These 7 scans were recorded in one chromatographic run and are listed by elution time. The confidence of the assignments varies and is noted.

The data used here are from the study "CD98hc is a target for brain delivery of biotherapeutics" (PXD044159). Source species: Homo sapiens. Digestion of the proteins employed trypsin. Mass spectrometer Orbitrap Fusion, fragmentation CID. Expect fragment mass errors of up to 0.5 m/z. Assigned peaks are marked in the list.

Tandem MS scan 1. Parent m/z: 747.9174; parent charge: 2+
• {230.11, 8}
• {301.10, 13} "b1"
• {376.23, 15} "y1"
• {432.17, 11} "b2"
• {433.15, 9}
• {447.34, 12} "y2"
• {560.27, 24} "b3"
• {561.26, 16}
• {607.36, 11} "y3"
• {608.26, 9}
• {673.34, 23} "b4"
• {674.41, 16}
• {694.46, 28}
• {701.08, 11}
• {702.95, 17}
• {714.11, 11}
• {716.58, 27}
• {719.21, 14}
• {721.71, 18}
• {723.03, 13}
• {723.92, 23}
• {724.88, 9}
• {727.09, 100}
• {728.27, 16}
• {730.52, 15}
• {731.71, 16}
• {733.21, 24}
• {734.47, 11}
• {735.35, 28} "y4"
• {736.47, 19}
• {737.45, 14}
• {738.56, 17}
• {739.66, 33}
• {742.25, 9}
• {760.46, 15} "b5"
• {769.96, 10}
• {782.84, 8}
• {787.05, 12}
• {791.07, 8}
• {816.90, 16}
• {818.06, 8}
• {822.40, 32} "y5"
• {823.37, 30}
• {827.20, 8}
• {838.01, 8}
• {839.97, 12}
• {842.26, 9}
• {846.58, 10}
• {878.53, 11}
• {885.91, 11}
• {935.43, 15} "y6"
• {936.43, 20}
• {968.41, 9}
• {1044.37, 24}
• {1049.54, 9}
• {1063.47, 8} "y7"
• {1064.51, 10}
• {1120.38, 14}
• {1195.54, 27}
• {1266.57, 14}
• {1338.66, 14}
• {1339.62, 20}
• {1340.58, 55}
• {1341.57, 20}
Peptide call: (tmt)-AMQLSQC(cam)AK(tmt), probability 0.90
Mass error: +6.9 ppm | Precursor neutral mass: 1493.820 Da | Stretches of unproven order: none

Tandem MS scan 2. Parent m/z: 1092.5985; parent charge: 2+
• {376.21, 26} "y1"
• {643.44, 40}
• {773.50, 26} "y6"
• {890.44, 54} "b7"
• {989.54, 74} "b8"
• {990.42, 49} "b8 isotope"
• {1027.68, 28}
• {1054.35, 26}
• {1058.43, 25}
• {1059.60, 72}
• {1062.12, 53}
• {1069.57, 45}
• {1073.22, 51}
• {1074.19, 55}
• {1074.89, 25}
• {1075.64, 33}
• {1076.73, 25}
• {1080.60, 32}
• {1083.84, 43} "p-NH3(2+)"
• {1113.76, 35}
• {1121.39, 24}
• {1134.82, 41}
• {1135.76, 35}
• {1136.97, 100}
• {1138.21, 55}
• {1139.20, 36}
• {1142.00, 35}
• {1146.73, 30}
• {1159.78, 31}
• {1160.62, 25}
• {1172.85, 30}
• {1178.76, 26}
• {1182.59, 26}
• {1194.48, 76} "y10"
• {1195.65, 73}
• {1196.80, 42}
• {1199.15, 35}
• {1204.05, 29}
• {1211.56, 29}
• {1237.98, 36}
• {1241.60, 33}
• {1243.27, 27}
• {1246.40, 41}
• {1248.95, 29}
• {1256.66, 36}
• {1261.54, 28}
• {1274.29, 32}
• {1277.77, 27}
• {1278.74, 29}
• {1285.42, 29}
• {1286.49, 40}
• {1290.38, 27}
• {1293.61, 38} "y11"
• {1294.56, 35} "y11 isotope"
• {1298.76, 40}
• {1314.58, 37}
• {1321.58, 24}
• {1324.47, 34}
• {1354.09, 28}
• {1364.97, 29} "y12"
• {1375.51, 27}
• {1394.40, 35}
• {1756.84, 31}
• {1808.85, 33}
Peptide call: (tmt)-VVC(cam)SSGAVGNYSGGLAVK(tmt) with an M+1 precursor, probability 0.25; (tmt)-VVC(cam)SSGAVGN(deam)YSGGLAVK(tmt), probability 0.15
The 1 Da shift has two readings: isotope or deamidation.
Precursor neutral mass: 2183.182 Da (M+1 peak)

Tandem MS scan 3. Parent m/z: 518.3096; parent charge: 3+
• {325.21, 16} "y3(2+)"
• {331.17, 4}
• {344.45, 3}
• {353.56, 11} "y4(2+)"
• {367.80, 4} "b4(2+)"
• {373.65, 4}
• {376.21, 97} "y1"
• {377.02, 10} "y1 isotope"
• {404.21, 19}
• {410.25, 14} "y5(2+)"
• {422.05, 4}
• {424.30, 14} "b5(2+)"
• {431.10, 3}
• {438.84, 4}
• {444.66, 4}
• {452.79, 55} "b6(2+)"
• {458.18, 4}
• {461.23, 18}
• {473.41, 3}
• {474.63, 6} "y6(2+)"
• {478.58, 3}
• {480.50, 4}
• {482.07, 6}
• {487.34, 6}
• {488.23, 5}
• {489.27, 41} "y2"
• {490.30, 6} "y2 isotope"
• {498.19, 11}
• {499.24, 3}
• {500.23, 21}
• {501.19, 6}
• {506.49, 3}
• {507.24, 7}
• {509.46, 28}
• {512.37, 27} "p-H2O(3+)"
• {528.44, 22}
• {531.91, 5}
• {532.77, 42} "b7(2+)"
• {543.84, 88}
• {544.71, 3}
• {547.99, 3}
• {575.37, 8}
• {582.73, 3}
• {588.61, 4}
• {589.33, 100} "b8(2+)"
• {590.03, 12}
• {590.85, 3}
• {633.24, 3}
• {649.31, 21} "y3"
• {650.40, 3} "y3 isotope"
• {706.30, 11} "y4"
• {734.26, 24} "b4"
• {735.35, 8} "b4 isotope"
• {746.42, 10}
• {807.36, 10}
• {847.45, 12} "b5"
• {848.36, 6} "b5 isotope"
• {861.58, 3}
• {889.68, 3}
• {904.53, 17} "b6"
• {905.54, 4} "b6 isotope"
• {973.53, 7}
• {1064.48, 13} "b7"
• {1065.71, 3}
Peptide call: (tmt)-YLVELGC(cam)IK(tmt), probability 0.99
Mass error: -2.0 ppm | Precursor neutral mass: 1551.907 Da | Stretches of unproven order: Y1-V3

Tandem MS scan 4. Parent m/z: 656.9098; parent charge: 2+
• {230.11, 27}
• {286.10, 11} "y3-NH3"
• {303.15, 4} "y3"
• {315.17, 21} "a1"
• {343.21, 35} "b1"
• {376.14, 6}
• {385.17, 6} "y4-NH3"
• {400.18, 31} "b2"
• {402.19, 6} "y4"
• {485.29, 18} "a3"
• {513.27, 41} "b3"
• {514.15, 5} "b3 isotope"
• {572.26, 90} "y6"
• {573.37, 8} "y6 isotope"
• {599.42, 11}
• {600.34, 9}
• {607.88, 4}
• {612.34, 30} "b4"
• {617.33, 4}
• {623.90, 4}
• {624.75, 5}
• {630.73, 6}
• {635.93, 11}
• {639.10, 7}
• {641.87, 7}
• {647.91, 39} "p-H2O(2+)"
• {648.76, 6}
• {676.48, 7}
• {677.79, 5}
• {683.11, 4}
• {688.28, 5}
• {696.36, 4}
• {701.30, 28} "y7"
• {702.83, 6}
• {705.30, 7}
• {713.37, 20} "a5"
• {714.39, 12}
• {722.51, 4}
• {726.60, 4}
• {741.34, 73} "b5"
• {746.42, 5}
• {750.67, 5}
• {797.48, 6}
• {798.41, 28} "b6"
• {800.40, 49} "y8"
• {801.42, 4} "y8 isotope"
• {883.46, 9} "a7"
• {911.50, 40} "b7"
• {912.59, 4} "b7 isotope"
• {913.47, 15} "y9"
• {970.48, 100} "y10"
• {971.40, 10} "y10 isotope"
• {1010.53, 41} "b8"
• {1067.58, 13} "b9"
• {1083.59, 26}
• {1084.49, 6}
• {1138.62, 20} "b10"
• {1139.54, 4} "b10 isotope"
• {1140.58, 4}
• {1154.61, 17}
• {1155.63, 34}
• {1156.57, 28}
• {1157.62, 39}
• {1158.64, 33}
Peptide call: (tmt)-LGIVQ(deam)GIVGAR, probability 0.99
Mass error: -2.0 ppm | Precursor neutral mass: 1311.805 Da | Stretches of unproven order: none

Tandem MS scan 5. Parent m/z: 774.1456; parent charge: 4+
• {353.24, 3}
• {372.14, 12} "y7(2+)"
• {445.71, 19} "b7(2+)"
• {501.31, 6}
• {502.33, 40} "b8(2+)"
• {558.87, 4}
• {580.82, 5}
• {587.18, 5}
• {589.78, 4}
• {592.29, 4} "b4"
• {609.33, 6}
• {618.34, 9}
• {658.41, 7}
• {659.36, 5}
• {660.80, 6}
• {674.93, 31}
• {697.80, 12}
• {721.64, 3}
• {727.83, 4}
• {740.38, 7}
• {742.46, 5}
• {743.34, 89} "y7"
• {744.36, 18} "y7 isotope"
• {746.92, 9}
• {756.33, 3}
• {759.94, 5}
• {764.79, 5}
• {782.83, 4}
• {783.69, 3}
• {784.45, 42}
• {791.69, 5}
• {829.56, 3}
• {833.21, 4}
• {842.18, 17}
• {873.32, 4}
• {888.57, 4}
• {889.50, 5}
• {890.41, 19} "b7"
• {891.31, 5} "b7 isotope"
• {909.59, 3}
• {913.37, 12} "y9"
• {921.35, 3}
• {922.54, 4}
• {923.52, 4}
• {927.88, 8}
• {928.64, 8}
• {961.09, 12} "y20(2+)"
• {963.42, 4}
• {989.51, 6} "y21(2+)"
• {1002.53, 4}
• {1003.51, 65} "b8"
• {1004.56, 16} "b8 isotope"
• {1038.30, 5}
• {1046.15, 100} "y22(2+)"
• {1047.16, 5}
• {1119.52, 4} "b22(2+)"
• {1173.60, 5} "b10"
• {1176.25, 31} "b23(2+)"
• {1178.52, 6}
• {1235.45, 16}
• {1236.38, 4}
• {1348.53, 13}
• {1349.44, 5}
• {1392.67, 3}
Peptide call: (tmt)-GFTGLQGLP(ox)GPP(ox)GPNGEQGSAGIP(ox)GPFGPR, probability 0.25
Precursor neutral mass: 3092.553 Da

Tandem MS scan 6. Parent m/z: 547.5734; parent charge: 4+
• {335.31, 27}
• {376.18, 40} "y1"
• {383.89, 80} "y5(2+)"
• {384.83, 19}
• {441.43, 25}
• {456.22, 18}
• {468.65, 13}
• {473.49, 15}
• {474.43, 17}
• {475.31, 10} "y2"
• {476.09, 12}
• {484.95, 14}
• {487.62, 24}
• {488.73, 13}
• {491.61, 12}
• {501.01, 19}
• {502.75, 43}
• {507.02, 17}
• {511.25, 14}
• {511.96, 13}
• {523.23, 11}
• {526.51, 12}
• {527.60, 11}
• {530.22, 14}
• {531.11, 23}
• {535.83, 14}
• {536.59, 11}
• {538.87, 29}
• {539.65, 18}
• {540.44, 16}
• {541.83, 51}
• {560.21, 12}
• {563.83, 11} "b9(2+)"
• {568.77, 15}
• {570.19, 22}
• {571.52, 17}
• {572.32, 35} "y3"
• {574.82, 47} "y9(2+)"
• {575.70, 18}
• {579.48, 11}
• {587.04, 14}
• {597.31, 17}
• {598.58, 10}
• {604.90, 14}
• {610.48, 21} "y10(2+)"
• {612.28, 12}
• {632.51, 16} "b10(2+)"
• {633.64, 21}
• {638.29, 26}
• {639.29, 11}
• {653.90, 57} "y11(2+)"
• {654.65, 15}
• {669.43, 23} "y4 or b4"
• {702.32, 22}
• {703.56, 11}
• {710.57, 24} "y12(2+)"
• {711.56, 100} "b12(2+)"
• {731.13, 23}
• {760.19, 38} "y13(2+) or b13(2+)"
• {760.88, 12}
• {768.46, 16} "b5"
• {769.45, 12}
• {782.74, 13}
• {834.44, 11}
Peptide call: (tmt)-IQVVVLSASDASPPPVK(tmt) with a sodium ion in place of a proton (+21.982 Da) (unlocalised), probability 0.90
Precursor neutral mass: 2186.264 Da

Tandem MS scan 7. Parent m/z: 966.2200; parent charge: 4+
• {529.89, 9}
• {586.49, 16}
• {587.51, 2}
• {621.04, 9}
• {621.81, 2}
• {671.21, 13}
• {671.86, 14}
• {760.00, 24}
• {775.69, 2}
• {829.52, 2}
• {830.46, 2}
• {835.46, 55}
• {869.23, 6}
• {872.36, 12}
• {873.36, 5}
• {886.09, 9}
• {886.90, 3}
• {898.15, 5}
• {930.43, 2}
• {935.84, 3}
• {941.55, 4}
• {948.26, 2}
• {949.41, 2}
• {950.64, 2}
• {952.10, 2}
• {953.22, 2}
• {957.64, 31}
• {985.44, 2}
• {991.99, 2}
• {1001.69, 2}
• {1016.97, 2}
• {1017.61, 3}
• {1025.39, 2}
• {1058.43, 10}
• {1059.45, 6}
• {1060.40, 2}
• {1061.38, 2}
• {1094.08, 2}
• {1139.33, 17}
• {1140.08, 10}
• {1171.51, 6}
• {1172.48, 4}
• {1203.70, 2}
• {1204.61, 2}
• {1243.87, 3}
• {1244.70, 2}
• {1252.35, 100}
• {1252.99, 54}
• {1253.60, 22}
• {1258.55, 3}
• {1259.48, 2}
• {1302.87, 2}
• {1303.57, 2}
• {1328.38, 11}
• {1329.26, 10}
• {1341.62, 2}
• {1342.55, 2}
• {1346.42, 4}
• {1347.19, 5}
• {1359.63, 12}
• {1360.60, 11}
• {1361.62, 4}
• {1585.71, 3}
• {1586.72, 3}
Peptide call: unknown
Precursor neutral mass: 3860.851 Da